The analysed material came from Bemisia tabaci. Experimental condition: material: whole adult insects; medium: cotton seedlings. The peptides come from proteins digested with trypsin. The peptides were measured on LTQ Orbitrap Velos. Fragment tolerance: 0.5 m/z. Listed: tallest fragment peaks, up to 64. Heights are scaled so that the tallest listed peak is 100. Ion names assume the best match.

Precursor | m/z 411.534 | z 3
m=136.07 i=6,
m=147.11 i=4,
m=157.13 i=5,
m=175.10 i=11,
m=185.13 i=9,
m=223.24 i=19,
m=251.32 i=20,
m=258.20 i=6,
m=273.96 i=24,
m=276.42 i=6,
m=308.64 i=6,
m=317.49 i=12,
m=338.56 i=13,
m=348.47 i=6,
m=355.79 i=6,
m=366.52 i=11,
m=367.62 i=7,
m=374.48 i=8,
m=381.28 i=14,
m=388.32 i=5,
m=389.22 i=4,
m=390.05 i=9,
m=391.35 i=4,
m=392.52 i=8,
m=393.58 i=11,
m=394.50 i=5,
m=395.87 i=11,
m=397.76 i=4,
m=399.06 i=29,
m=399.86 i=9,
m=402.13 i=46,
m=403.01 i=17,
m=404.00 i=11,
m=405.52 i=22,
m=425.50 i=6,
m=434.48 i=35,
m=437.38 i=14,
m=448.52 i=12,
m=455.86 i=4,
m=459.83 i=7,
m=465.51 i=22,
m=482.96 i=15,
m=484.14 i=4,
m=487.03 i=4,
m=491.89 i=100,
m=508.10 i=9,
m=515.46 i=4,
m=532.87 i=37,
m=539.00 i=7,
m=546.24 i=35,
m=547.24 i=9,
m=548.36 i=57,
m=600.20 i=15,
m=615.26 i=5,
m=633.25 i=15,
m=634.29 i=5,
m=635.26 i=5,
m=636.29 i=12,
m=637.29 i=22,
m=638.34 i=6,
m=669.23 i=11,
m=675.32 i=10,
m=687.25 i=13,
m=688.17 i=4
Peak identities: 136.07 = imm Y, 175.10 = y1, 405.52 = precursor-H2O(3+), 434.48 = y7(2+), 448.52 = b8(2+), 491.89 = y8(2+), 546.24 = y4, 547.24 = y4 iso1, 548.36 = y9(2+), 600.20 = b5, 615.26 = y5-H2O, 633.25 = y5, 634.29 = y5 iso1, 669.23 = b6-H2O, 687.25 = b6, 688.17 = b6 iso1
Leading candidate: HIDAYSHAYR [highly likely]
Calculated mass: 1231.5734 Da | Explained intensity: 40% | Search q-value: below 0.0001 | Protein: Alpha-mannosidase (BEMITA_LOCUS11666, A0A7S5LK38) | Protein positions: 270-279 | Protein's organism: Bemisia tabaci | Observed mass: 1231.580 Da | Order not shown by the fragments: A4-Y5, H7-A8